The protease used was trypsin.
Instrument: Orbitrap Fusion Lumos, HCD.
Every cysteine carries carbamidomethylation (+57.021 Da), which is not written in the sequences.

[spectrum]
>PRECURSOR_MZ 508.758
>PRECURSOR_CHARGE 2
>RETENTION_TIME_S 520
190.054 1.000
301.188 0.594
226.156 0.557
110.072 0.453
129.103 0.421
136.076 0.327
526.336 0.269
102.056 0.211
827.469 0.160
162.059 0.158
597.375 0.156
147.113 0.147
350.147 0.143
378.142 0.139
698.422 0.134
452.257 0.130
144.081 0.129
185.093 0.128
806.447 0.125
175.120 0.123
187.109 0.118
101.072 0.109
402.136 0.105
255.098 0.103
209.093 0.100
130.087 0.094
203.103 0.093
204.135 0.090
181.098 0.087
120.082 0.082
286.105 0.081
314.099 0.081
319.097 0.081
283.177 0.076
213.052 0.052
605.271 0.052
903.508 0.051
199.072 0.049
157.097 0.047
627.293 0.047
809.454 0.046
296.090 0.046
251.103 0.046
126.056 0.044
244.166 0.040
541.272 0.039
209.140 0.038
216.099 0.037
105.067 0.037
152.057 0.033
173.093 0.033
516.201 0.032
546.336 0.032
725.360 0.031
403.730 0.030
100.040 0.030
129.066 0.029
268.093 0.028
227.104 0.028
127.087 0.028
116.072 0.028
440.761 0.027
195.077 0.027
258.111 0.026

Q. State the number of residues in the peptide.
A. Peptide length = 9 residues.

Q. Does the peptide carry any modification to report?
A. Yes, it carries acetylation on the N-terminus and oxidation on M1.

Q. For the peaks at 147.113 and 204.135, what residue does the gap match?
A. gap=57.022; residue=glycine (G); residue mass=57.021

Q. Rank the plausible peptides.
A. (ac)-M(ox)ETAPKPGK - 99%

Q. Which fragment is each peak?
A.
102.056  E immonium
129.103  y1-H2O
130.087  y1-NH3
147.113  y1
162.059  a1
187.109  y2-NH3
190.054  b1
204.135  y2
255.098  b2-CH4SO
283.177  y3-H2O
301.188  y3
319.097  b2
402.136  b3-H2O
526.336  y5
597.375  y6
698.422  y7
809.454  y8-H2O
827.469  y8

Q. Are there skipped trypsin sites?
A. Zero missed sites.

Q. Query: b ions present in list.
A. b1 and b2.

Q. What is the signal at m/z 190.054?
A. For m/z 190.054, the assignment is b1: the first residue (M), charge 1+.